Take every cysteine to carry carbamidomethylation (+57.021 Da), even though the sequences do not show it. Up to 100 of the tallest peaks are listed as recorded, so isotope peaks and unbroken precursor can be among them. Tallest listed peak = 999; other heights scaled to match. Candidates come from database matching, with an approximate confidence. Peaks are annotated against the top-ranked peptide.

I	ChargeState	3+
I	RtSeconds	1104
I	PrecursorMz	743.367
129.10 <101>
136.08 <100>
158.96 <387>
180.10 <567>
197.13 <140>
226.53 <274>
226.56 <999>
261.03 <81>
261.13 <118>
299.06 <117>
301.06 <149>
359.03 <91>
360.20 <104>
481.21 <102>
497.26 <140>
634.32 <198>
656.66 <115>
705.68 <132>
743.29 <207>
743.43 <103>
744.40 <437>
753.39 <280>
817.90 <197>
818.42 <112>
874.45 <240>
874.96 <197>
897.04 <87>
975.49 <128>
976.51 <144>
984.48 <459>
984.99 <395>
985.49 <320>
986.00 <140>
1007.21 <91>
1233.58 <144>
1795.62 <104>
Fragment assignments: y19 2+ = 984.48, y19 2+ 13C = 984.99, y19 2+ 13C2 = 985.49, y15 2+ = 753.39, y17 2+ = 874.45, y6 = 634.32, y16 2+ = 817.90, y10 = 976.51, b2-CH4SO = 197.13, y5 = 497.26, y19 2+ 13C3 = 986.00, y19-H2O 2+ = 975.49, b2 = 261.13, y19 3+ = 656.66, y4 = 360.20, b4 = 481.21, Imm-Y = 136.08
Top hit: IM[Oxidation]GYIESGKQEGATLHHGGAR (high)
Mods: oxidation on M2 | Chemical formula: C94H150N30O31S | Monoisotopic mass: 2227.0804 Da | Matched intensity: 43% | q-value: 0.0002 | Protein match: Aldehyde dehydrogenase domain-containing protein (FOMPIDRAFT_1131909, S8DX43) | Position in protein: 352-372 | Neutral mass: 2227.079 Da | Order not fixed by the main ion series: I1-M2, G3-Y4, S7-E11, G12-L15, G18-R21

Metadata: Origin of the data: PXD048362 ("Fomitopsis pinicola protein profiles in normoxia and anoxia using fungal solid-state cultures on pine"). Organism(s): Fomitopsis pinicola. Proteolytic enzyme: trypsin. The peptides were measured on Orbitrap Exploris 480.